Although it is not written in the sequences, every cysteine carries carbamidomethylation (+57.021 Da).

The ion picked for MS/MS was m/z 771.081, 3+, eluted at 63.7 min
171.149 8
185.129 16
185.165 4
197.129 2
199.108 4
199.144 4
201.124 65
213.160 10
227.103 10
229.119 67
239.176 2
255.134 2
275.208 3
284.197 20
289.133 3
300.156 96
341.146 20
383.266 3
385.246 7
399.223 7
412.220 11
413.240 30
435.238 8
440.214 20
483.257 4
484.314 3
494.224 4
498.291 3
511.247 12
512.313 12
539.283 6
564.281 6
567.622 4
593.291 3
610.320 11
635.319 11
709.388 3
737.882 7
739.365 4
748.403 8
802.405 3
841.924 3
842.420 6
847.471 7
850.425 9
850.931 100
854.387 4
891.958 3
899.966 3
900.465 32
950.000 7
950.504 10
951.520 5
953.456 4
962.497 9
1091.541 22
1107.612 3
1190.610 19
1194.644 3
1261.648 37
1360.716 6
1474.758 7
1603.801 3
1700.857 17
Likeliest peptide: DIAIVVPENVAVEDVLAECKK
Match probability: 0.99
PTMs: only the fixed ones; Formula: C101H171N25O34S; Calculated monoisotopic mass: 2310.2141 Da; Backbone bonds with an ion: 18 of 20; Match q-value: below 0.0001; Protein match: Phenylalanine--tRNA ligase beta subunit (pheT, Q7N3Q1); Organism: Photorhabdus laumondii; Precursor neutral mass: 2310.221 Da; Residues the ladder does not order: D1-I2
Fragment ions: int VV-CO (171.149), int IA (185.129), int IV-CO (185.165), int VP (197.129), int PE-CO (199.108), int VV (199.144), a2 (201.124), int IV (213.160), int PE (227.103), b2 (229.119), y2 (275.208), int AIV (284.197), int CK (289.133), b3 (300.156), int PEN (341.146), int AIVV (383.266), a4 (385.246), int VAVE (399.223), b4 (413.240), y3 (435.238), int VPEN (440.214), a5 (484.314), int PENVA (511.247), b5 (512.313), y4 (564.281), int PENVAV (610.320), y5 (635.319), y13++ (737.882), y6 (748.403), y14++ (802.405), y15-H2O++ (841.924), y15-NH3++ (842.420), y7 (847.471), y15++ (850.931), y16-NH3++ (891.958), y16++ (900.465), y17++ (950.000), y17++ isotope (950.504), b9 (951.520), y8 (962.497), y9 (1091.541), y10 (1190.610), y11 (1261.648), y12 (1360.716), y13 (1474.758), y14 (1603.801), y15 (1700.857)

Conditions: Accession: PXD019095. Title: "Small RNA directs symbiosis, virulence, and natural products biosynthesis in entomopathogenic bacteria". The sample is from Photorhabdus laumondii. The proteins underwent trypsin digestion. Recorded on Q Exactive.